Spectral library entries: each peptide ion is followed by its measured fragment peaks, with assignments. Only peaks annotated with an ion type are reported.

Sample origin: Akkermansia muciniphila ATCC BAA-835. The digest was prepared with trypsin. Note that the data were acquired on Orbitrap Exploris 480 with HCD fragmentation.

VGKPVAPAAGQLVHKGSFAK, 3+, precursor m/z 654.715
BEGIN PEAKS
(101.071, 21) Q immonium
(110.071, 45) H immonium
(129.102, 999) a2+
(130.087, 27) y1-NH3+
(147.113, 44) y1+
(169.097, 35) int. AP
(169.134, 96) int. PV-CO
(186.124, 402) int. GK
(197.129, 115) int. PV
(218.150, 31) y2+
(240.134, 43) int. APA
(268.165, 141) b3-NH3+
(285.192, 94) b3+
(311.170, 26) int. APAA
(365.219, 23) y3+
(382.249, 27) b4+
(387.716, 30) y7++
(436.253, 19) int. PVAPA
(481.319, 24) b5+
(485.274, 23) y9-NH3++
(507.293, 30) int. PVAPAA
(509.272, 65) y5+
(552.353, 55) b6+
(559.986, 60) y17+++
(586.333, 29) y11++
(602.683, 52) y18+++
(621.850, 40) y12++
(622.346, 41) y12++ isotope
(637.366, 94) y6+
(657.373, 23) y13++
(696.898, 27) y14-H2O++
(697.383, 28) y14-NH3++
(705.896, 459) y14++
(720.434, 18) b8+
(732.409, 20) y15-H2O++
(741.415, 269) y15++
(774.427, 125) y7+
(790.950, 55) y16++
(830.971, 40) y17-NH3++
(839.476, 563) y17++
(873.496, 79) y8+
(986.579, 48) y9+
(1171.657, 62) y11+
(1242.700, 28) y12+
(1313.729, 23) y13+
(1410.790, 90) y14+
(1481.831, 21) y15+
END PEAKS
Confidence: 99%

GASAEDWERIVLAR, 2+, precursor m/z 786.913
BEGIN PEAKS
(101.071, 94) a2+
(102.055, 36) E immonium
(112.087, 37) R-NH3 immonium
(129.066, 45) b2+
(157.134, 33) int. LA-CO
(158.093, 48) y1-NH3+
(159.076, 34) int. AS
(159.092, 52) W immonium
(175.119, 429) y1+
(185.128, 47) int. LA
(198.087, 37) b3-H2O+
(216.097, 66) b3+
(229.131, 73) y2-NH3+
(246.155, 56) y2+
(269.124, 73) b4-H2O+
(342.217, 65) y3-NH3+
(359.240, 62) y3+
(458.310, 70) y4+
(501.719, 33) b9++
(513.297, 27) y8-NH3++
(521.812, 999) y8++
(531.207, 33) b6+
(570.809, 33) y9-NH3++
(579.326, 254) y9++
(664.335, 33) b12++
(679.365, 33) y11++
(714.366, 38) y12-NH3++
(722.879, 64) y12++
(758.399, 38) y13++
(777.905, 327) precursor-H2O++
(839.516, 99) y7-NH3+
(1002.427, 71) b9+
(1025.592, 106) y8-NH3+
(1115.506, 49) b10+
(1140.616, 170) y9-NH3+
(1186.591, 34) a11+
(1214.585, 103) b11+
(1269.667, 110) y10-NH3+
(1327.670, 116) b12+
(1340.687, 32) y11-NH3+
(1370.709, 73) a13+
(1398.703, 212) b13+
END PEAKS
Confidence: 99%